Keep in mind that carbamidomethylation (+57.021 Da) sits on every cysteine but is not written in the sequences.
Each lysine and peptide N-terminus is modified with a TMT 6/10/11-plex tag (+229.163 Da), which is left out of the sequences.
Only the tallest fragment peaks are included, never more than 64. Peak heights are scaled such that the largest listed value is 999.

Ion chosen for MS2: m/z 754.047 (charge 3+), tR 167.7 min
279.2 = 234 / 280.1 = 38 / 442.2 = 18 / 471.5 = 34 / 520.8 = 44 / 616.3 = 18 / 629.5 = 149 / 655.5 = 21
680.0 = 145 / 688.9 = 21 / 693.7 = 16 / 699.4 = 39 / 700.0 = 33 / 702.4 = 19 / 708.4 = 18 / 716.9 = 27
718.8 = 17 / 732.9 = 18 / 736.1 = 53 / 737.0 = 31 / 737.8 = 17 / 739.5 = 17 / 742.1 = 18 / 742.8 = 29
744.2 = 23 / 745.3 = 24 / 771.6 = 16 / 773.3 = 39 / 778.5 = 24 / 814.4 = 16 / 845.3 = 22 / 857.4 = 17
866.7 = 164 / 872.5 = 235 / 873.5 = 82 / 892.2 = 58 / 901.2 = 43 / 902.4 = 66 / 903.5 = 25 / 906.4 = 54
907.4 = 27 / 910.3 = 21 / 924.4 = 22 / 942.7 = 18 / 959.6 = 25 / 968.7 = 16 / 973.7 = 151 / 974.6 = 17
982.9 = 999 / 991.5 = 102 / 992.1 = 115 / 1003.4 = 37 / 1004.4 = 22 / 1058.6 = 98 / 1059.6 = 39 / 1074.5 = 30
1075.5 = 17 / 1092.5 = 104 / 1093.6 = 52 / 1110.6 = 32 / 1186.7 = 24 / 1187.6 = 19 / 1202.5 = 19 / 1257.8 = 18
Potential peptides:
* SNSIAAVSVQATGTQSSYPY (0.99)
Modified residues: only the fixed ones
Elemental formula: C95[13C]4H155N24[15N]O35
Matched intensity: 68%
Backbone bonds with an ion: 13 of 19
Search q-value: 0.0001
Protein: Ribokinase (Rbks, A6HA35)
Residues: 295-314
Measured neutral mass: 2259.119 Da
Termini: one end was not made by the enzyme
Order not fixed by the main ion series: S1-A5, S17-Y18, P19-Y20
Marked peaks: 279.2 y2+ | 616.3 y5+ | 629.5 b11++ | 680.0 b12++ | 699.4 b13-H2O++ | 702.4 b5+ | 744.2 y6+ | 773.3 b6+ | 845.3 y7+ | 866.7 b16++ | 872.5 b7+ | 873.5 b7+ isotope | 901.2 b17-H2O++ | 902.4 y8+ | 903.5 y8+ isotope | 959.6 b8+ | 982.9 b18-H2O++ | 991.5 b18++ | 1003.4 y9+ | 1004.4 y9+ isotope | 1058.6 b9+ | 1059.6 b9+ isotope | 1074.5 y10+ | 1075.5 y10+ isotope | 1186.7 b10+ | 1187.6 b10+ isotope | 1202.5 y11+

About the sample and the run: The sample originates from Rattus norvegicus. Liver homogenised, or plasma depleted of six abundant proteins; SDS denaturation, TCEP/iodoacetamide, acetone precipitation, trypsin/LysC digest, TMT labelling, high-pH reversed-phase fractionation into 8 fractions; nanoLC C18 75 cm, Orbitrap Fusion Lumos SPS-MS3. Enzyme used for proteolysis: trypsin. Instrument: Orbitrap Fusion Lumos (fragmentation by CID). MS2 resolution: low (0.5 m/z tolerance).